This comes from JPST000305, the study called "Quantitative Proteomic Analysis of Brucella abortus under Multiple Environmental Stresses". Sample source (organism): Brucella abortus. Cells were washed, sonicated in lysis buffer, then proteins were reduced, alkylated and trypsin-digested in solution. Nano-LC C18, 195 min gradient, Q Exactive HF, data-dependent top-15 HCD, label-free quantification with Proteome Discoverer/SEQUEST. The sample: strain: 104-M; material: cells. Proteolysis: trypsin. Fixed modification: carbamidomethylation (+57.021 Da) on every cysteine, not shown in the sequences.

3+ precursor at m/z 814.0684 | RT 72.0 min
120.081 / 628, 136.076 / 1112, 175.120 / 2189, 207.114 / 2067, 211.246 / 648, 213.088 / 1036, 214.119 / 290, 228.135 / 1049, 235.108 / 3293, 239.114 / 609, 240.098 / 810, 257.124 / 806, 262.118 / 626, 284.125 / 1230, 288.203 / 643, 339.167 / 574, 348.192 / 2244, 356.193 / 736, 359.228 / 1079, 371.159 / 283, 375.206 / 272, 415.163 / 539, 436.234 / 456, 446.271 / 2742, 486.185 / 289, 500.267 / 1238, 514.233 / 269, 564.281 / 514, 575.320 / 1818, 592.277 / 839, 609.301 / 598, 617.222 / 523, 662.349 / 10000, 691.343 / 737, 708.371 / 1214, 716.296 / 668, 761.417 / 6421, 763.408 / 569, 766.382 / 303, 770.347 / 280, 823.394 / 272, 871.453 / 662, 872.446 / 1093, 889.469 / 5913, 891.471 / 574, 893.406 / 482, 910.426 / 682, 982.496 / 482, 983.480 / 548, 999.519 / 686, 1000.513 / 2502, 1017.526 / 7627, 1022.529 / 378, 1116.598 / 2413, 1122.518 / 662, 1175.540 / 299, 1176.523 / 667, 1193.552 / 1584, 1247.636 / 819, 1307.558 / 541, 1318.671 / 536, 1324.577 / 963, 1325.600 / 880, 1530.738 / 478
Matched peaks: y1 = 175.120 | y2 = 288.203 | y4 = 446.271 | y5 = 575.320 | y6 = 662.349 | y7 = 761.417 | y8 = 889.469 | y9 = 1017.526 | y10 = 1116.598 | y11 = 1247.636 | y12 = 1318.671 | y14 = 1530.738 | b2 = 235.108 | b3 = 348.192 | b5 = 609.301 | b6 = 708.371 | b7 = 823.394 | b8 = 910.426 | b10 = 1122.518 | b11 = 1193.552 | b12 = 1324.577 | y8-H2O = 871.453 | y8-NH3 = 872.446 | y8-H2O++ = 436.234 | y9-H2O = 999.519 | y9-NH3 = 1000.513 | y9-H2O++ = 500.267 | b5-NH3 = 592.277 | b6-NH3 = 691.343 | b8-NH3 = 893.406 | b11-H2O = 1175.540 | b11-NH3 = 1176.523 | b12-NH3 = 1307.558 | a2 = 207.114 | int PD = 213.088 | int NV = 214.119 | int VQ = 228.135 | int QQ = 257.124 | int FN = 262.118 | int PDA = 284.125 | int VQQ = 356.193 | int PDAM = 415.163 | int PDAMV = 514.233 | immonium F = 120.081 | immonium Y = 136.076
Best candidate: AYLFNVDSPDAMVQQVSESAIR (0.99)
Chemical formula: C106H166N28O36S
Monoisotopic mass: 2439.1740 Da
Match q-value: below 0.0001
Protein match: Protein HflK (hlfK, Q57CB1)
Organism: Brucella abortus
Precursor neutral mass: 2439.183 Da